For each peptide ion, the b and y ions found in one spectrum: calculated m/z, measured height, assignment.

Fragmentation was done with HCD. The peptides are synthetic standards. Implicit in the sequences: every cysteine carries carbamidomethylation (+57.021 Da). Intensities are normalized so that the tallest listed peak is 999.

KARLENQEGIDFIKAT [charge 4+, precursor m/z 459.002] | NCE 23
1. '120.066': 45 (y1)
2. '216.644': 12 (y4++)
3. '290.179': 70 (y5++)
4. '319.198': 147 (y3)
5. '323.842': 50 (b8+++)
6. '342.849': 53 (b9+++)
7. '347.692': 77 (y6++)
8. '356.709': 14 (b6++)
9. '420.738': 129 (b7++)
10. '432.282': 205 (y4)
11. '485.259': 123 (b8++)
12. '513.770': 999 (b9++)
13. '570.312': 275 (b10++)
14. '571.981': 20 (b15+++)
15. '579.350': 165 (y5)
16. '627.826': 336 (b11++)
17. '694.377': 279 (y6)
18. '701.360': 22 (b12++)
19. '807.461': 14 (y7)

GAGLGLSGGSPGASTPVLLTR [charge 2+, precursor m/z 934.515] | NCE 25
1. '175.119': 57 (y1)
2. '186.087': 26 (b3)
3. '276.167': 100 (y2)
4. '299.171': 35 (b4)
5. '356.193': 72 (b5)
6. '389.251': 71 (y3)
7. '469.277': 139 (b6)
8. '502.335': 82 (y4)
9. '556.309': 111 (b7)
10. '613.330': 28 (b8)
11. '670.352': 50 (b9)
12. '698.456': 215 (y6)
13. '700.381': 43 (y15++)
14. '756.923': 51 (y16++)
15. '757.384': 264 (b10)
16. '785.433': 95 (y17++)
17. '799.504': 66 (y7)
18. '841.975': 96 (y18++)
19. '870.486': 133 (y19++)
20. '886.536': 108 (y8)
21. '957.573': 29 (y9)
22. '982.495': 51 (b13)
23. '1014.594': 42 (y10)
24. '1111.647': 999 (y11)
25. '1170.575': 53 (b15)
26. '1198.679': 138 (y12)
27. '1255.700': 125 (y13)
28. '1312.722': 332 (y14)
29. '1366.696': 27 (b17)
30. '1399.754': 388 (y15)
31. '1512.838': 23 (y16)
32. '1569.859': 78 (y17)
33. '1592.864': 34 (b19)

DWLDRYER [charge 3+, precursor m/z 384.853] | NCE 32
1. '175.119': 240 (y1)
2. '302.114': 44 (b2)
3. '304.162': 49 (y2)
4. '312.167': 319 (y4++)
5. '369.680': 208 (y5++)
6. '426.222': 999 (y6++)
7. '467.225': 115 (y3)
8. '519.262': 55 (y7++)

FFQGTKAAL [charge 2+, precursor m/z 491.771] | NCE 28
1. '132.102': 248 (y1)
2. '203.139': 90 (y2)
3. '274.176': 20 (y3)
4. '295.144': 505 (b2)
5. '344.703': 153 (y7++)
6. '390.706': 28 (b7++)
7. '402.271': 115 (y4)
8. '418.237': 203 (y8++)
9. '423.203': 140 (b3)
10. '426.224': 19 (b8++)
11. '480.224': 16 (b4)
12. '503.319': 97 (y5)
13. '560.340': 999 (y6)
14. '581.272': 26 (b5)
15. '688.399': 679 (y7)
16. '709.367': 20 (b6)
17. '780.404': 111 (b7)
18. '835.467': 202 (y8)
19. '851.441': 158 (b8)

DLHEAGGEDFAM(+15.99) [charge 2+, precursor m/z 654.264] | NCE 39
1. '166.053': 999 (y1)
2. '229.118': 10 (b2)
3. '237.090': 359 (y2)
4. '366.177': 442 (b3)
5. '384.159': 16 (y3)
6. '405.175': 6 (b8++)
7. '462.688': 6 (b9++)
8. '495.220': 345 (b4)
9. '566.257': 162 (b5)
10. '623.278': 72 (b6)
11. '680.300': 62 (b7)
12. '809.342': 80 (b8)
13. '924.369': 212 (b9)
14. '1071.438': 34 (b10)
15. '1142.475': 9 (b11)